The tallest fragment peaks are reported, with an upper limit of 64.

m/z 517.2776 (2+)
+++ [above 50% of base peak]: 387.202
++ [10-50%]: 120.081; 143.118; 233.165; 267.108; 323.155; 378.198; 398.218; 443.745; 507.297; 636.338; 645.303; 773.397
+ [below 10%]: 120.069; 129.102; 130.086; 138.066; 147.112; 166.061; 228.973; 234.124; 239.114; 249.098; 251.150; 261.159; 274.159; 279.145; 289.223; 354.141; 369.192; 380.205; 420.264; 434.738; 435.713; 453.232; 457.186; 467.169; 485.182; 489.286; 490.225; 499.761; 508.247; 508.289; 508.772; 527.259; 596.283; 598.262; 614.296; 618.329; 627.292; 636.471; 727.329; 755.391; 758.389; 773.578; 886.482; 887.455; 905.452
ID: FIHESMK[Methyl]K
How sure: good, 90%
Elemental formula: C47H76N12O12S | Calculated mass: 1032.5426 Da | Bonds covered: 7 of 7 | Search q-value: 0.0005 | Order not fixed by the main ion series: none
Labelled peaks: 120.081 = F immonium | 129.102 = y1-H2O | 130.086 = y1-NH3 | 147.112 = y1 | 233.165 = a2 | 239.114 = int. HE-CO | 249.098 = int. HE-H2O | 251.150 = int. IH | 261.159 = b2 | 267.108 = int. HE | 274.159 = int. MK[Methyl] | 289.223 = y2 | 354.141 = int. HES | 378.198 = y6-H2O^2 | 380.205 = b3-H2O | 387.202 = y6^2 | 398.218 = b3 | 420.264 = y3 | 434.738 = y7-H2O^2 | 435.713 = b7-NH3^2 | 443.745 = y7^2 | 485.182 = int. HESM | 489.286 = y4-H2O | 507.297 = y4 | 527.259 = b4 | 596.283 = b5-H2O | 614.296 = b5 | 618.329 = y5-H2O | 636.338 = y5 | 727.329 = b6-H2O | 755.391 = y6-H2O | 773.397 = y6 | 886.482 = y7 | 887.455 = b7

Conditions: The sample: organism: Metallosphaera javensis; material: whole cells; treatment: none (host monoculture). Enzyme: trypsin. The mass spectrometer used was Orbitrap Exploris 480, with HCD as the fragmentation method.